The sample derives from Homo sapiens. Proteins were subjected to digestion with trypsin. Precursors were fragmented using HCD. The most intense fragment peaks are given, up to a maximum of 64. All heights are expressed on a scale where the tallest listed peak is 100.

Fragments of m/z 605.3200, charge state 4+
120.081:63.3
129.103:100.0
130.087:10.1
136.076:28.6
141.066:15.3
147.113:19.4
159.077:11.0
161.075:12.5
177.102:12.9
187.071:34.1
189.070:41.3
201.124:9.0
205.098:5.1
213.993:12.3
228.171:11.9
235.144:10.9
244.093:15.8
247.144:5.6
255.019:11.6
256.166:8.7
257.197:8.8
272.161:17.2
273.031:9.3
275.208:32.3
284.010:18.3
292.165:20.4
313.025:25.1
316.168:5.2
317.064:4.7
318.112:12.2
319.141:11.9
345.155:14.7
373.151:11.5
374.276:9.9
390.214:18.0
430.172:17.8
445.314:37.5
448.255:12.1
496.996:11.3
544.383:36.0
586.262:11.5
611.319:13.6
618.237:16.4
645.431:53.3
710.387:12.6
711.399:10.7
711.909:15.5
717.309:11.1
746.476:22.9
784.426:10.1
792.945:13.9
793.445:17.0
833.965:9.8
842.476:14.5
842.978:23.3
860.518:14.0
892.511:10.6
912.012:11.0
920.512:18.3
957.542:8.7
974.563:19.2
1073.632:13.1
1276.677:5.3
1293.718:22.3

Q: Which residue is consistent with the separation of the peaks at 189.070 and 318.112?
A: Difference 129.042, in line with glutamate (E) (residue mass 129.043).

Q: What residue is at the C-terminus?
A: K, that is, lysine.

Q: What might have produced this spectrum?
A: MGEGGFGVVYKGYVNNTTVAVKK - confident, 99%

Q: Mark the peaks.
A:
ion	m/z
y(1)	147.11
y(2)	275.21
y(3)	374.28
y(4)	445.31
y(5)	544.38
y(6)	645.43
y(7)	746.48
y(8)	860.52
y(9)	974.56
y(10)	1073.63
y(12)	1293.72
y(14)^2	792.95
y(15)^2	842.48
y(17)^2	920.51
b(2)	189.07
b(3)	318.11
y(1)-H2O	129.10
y(1)-NH3	130.09
y(2)-H2O	257.20
y(9)-NH3	957.54
y(14)-NH3^2	784.43
y(15)-NH3^2	833.97
y(17)-NH3^2	912.01
b(7)-H2O	618.24
b(8)-H2O	717.31
a(2)	161.08
int. GE-CO	159.08
int. GF-CO	177.10
int. GE	187.07
int. TV	201.12
int. GF	205.10
int. VK	228.17
int. GEG	244.09
int. GVV	256.17
int. TVA	272.16
int. YK	292.17
int. GGFG	319.14
int. VYKG	448.26
Imm-F	120.08
Imm-Y	136.08
y(14)^2+i	793.45
y(15)^2+i	842.98

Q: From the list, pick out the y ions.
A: y1, y2, y3, y4, y5, y6, y7, y8, y9, y10, y12, y14, y15 and y17.

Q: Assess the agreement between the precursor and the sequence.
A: The error is +4.0 ppm relative to the theoretical m/z of 605.3176.

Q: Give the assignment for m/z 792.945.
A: mz=792.945; ion=y(14)^2; description=the last 14 residues (YKGYVNNTTVAVKK), charge 2+

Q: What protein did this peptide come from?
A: Interleukin-1 receptor-associated kinase 4 (IRAK4, Q9NWZ3), residues 192 to 214.